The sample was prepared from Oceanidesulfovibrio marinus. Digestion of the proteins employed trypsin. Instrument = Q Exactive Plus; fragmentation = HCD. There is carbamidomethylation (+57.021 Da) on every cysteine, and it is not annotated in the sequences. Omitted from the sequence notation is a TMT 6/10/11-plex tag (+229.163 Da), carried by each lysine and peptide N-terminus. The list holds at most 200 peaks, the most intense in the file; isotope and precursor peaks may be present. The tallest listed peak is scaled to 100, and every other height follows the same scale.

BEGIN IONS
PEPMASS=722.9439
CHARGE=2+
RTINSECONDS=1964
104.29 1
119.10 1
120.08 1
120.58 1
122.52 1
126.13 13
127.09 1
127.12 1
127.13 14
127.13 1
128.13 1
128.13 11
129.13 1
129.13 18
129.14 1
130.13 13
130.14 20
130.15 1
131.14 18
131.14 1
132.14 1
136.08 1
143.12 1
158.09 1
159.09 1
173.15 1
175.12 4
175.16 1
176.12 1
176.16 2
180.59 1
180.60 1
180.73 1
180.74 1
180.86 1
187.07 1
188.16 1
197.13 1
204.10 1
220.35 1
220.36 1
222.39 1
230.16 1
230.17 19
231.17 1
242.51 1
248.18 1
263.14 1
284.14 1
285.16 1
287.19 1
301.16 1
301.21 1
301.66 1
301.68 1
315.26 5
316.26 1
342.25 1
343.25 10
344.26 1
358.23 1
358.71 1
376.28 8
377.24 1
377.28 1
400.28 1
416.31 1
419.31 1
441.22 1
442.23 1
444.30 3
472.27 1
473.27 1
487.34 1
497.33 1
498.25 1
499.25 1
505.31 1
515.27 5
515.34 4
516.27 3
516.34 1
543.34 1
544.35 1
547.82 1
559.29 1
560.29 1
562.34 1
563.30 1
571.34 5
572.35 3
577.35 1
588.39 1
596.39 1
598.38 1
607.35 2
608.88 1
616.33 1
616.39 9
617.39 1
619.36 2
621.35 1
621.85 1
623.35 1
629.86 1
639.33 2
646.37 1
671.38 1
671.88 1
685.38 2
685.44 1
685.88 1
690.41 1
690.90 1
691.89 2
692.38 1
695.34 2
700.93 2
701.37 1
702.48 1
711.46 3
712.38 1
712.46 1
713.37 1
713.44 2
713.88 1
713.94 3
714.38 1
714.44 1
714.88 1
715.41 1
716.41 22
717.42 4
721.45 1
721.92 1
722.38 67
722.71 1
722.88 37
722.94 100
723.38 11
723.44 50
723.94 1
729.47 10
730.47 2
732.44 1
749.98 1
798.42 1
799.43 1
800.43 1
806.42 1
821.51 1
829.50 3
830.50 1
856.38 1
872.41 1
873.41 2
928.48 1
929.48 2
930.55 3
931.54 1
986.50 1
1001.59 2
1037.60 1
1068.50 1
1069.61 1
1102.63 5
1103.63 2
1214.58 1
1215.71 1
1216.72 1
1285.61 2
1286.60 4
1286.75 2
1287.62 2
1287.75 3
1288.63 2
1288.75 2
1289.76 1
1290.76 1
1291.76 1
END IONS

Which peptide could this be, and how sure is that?
ITATLPGGEK
Confidence: 99%
Other possibilities: n/a

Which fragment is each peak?
m/z 126.13: tag reporter
m/z 127.12: tag reporter
m/z 127.13: tag reporter
m/z 127.13: tag reporter
m/z 128.13: tag reporter
m/z 128.13: tag reporter
m/z 129.13: tag reporter
m/z 129.13: tag reporter
m/z 129.14: tag reporter
m/z 130.13: tag reporter
m/z 130.14: tag reporter
m/z 130.15: tag reporter
m/z 131.14: tag reporter
m/z 131.14: tag reporter
m/z 132.14: tag reporter M+1
m/z 187.07: internal-GE
m/z 230.17: intact tag
m/z 231.17: intact tag M+1
m/z 315.26: a1
m/z 316.26: a1 M+1
m/z 343.25: b1
m/z 344.26: b1 M+1
m/z 358.71: y5++
m/z 376.28: y1
m/z 377.28: y1 M+1
m/z 416.31: a2
m/z 444.30: b2
m/z 487.34: a3
m/z 497.33: b3-H2O
m/z 515.34: b3
m/z 516.34: b3 M+1
m/z 562.34: y3
m/z 588.39: a4
m/z 598.38: b4-H2O
m/z 616.39: b4
m/z 617.39: b4 M+1
m/z 619.36: y4
m/z 711.46: b5-H2O
m/z 712.46: b5-H2O M+1
m/z 713.94: p-H2O++
m/z 714.44: p-H2O++ M+1
m/z 716.41: y5
m/z 717.42: y5 M+1
m/z 722.94: p++
m/z 723.44: p++ M+1
m/z 723.94: p++ M+2
m/z 729.47: b5
m/z 730.47: b5 M+1
m/z 829.50: y6
m/z 830.50: y6 M+1
m/z 930.55: y7
m/z 1001.59: y8
m/z 1069.61: b9
m/z 1102.63: y9
m/z 1103.63: y9 M+1

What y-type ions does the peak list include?
y1, y3, y4, y5, y6, y7, y8 and y9.

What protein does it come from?
Aminopeptidase (DQK91_10095, A0A6P1ZL25), residues 379 to 388.